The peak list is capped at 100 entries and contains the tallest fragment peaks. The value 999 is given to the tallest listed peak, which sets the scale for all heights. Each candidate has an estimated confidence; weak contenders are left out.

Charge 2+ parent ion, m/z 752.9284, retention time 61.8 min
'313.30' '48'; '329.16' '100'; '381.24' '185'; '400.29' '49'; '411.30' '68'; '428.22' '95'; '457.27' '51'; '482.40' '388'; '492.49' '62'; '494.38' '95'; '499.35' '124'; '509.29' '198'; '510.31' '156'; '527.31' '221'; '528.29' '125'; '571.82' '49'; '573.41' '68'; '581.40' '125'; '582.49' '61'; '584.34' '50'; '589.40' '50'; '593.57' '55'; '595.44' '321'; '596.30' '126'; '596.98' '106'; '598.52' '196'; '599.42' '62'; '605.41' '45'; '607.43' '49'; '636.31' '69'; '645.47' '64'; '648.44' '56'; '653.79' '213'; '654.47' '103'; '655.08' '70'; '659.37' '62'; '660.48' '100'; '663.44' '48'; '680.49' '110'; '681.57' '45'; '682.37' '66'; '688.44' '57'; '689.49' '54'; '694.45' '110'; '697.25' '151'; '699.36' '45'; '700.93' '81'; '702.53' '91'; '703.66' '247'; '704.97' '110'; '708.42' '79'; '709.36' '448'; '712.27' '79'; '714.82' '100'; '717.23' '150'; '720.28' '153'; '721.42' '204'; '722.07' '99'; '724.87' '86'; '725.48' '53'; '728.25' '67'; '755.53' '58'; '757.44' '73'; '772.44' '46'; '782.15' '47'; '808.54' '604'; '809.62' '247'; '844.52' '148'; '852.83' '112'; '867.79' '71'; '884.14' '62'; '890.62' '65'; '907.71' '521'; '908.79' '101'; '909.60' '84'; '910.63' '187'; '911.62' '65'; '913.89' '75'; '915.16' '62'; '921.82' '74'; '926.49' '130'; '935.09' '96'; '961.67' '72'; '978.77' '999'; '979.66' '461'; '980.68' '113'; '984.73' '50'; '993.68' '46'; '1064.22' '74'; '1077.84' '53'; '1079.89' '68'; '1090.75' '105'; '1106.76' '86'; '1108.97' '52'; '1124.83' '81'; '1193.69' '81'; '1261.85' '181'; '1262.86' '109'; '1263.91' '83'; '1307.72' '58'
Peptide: VVDNVAVNVTIHPK
Confidence: very strong
PTMs: none
Elemental formula: C67H113N19O20
Precursor mass error: +0.9 ppm
Share of listed intensity explained: 51%
Cleavages seen: 10 of 13
Measured neutral mass: 1503.842 Da
Residues whose order the peaks leave open: V2-N4, P13-K14
Fragment ions:
381.24	y3
400.29	a4
411.30	b4-NH3
428.22	b4
494.38	y4
499.35	a5
509.29	b5-H2O
527.31	b5
581.40	b6-NH3
582.49	b6-NH3 13C
595.44	y5
596.30	y5 13C
598.52	b6
599.42	b6 13C
680.49	b7-NH3
681.57	b7-NH3 13C
694.45	y6
703.66	y13 2+
808.54	y7
809.62	y7 13C
890.62	y8-NH3
907.71	y8
908.79	y8 13C
910.63	b9
911.62	b9 13C
961.67	y9-NH3
978.77	y9
979.66	y9 13C
993.68	b10-H2O
1077.84	y10
1106.76	b11-H2O
1124.83	b11
1261.85	b12
1262.86	b12 13C

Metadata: The origin of the sample is Haloferax volcanii. The study maps the protein-protein interaction network of archaeal translation initiation factors and RNA polymerase subunits in Haloferax volcanii. N-terminally His6-tagged baits were overproduced in deletion or wild-type strains, affinity isolated under high salt, and co-isolated proteins identified by LC-MS/MS, with DHFR-overproducing and empty-vector strains as negative controls, in three biological replicates. The sample: material: cytoplasmic extract, nickel affinity eluate; extract: His6-tag co-affinity isolation, tryptic digest. The protein sample was treated with trypsin for digestion. Instrument: LTQ Orbitrap Velos, CID. Fragment tolerance: 0.5 m/z.